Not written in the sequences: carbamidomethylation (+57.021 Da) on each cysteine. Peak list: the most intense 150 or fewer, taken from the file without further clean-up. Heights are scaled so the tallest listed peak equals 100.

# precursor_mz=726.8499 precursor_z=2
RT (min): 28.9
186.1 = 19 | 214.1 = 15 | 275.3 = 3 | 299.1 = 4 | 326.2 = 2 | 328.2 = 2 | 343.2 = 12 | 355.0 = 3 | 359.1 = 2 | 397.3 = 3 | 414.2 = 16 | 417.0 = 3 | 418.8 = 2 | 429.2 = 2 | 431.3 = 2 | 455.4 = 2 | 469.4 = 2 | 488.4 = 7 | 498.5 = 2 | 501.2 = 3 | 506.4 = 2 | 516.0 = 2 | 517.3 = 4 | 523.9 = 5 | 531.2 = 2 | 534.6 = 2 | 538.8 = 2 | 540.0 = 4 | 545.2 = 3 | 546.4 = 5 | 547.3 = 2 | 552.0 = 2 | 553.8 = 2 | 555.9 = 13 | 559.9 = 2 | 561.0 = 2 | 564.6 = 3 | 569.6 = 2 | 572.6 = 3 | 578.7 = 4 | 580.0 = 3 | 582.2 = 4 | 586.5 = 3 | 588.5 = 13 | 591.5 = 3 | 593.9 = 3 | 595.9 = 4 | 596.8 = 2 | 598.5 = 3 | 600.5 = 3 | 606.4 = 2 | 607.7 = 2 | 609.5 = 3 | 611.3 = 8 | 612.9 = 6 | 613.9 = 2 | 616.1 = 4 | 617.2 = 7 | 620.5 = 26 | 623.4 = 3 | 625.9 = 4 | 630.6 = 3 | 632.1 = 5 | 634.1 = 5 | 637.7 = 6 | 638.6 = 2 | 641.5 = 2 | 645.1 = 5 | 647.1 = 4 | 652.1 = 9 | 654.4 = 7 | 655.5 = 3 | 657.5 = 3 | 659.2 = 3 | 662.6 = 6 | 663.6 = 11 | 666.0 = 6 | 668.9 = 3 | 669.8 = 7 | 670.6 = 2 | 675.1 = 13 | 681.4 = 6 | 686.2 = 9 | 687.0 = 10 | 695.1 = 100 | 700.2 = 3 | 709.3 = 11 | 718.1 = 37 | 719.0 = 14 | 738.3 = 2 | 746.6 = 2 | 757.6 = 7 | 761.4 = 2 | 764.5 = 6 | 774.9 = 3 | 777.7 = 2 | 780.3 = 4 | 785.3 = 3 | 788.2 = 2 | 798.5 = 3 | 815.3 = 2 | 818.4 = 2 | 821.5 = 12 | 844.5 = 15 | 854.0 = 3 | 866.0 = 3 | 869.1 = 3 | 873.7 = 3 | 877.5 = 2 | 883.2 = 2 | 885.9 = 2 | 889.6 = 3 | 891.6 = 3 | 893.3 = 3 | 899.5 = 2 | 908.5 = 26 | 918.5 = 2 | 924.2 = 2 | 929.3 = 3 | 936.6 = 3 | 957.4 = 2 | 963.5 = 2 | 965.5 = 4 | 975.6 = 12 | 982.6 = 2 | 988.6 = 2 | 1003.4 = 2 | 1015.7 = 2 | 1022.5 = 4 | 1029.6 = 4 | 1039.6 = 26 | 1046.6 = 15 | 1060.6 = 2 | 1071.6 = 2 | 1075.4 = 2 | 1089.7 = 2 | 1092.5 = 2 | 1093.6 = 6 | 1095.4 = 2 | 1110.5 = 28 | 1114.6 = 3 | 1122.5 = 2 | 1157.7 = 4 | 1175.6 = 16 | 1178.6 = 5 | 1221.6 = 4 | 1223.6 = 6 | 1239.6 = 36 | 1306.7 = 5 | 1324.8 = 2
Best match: NVEAMSGM(ox)EGRKK, 0.99
Modified residues: oxidation on M8; Monoisotopic mass: 1451.6861 Da; Matched intensity: 34%; Backbone bonds with an ion: 8 of 12; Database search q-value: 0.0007; Source protein: Troponin I, slow skeletal muscle (TNNI1, A0ABM5G6G3); Position in protein: 143-155; Stretches of unproven order: N1-V2, G7-E9, G10-R11
Fragment matches:
* 186.1 = a(2)
* 214.1 = b(2)
* 275.3 = y(2)
* 343.2 = b(3)
* 397.3 = b(4)-17
* 414.2 = b(4)
* 488.4 = y(4)
* 517.3 = a(5)
* 545.2 = b(5)
* 555.9 = y(10)^2
* 611.3 = y(11)-18^2
* 620.5 = y(11)^2
* 718.1 = precursor-18^2
* 821.5 = y(7)
* 908.5 = y(8)
* 965.5 = b(9)
* 1039.6 = y(9)
* 1110.5 = y(10)
* 1221.6 = y(11)-18
* 1239.6 = y(11)
* 1306.7 = b(12)

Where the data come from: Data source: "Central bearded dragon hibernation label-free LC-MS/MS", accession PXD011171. Sample species: Pogona vitticeps. Tissue homogenized in RIPA buffer with protease inhibitors, trypsin digestion, nanoLC C18 60 min gradient, Orbitrap Fusion Lumos positive DDA, HCD with ion-trap MS2, label-free quantification, Mascot search. Proteolysis was carried out with trypsin. Mass spectrometer: Orbitrap Fusion Lumos. Fragment tolerance: 0.5 m/z.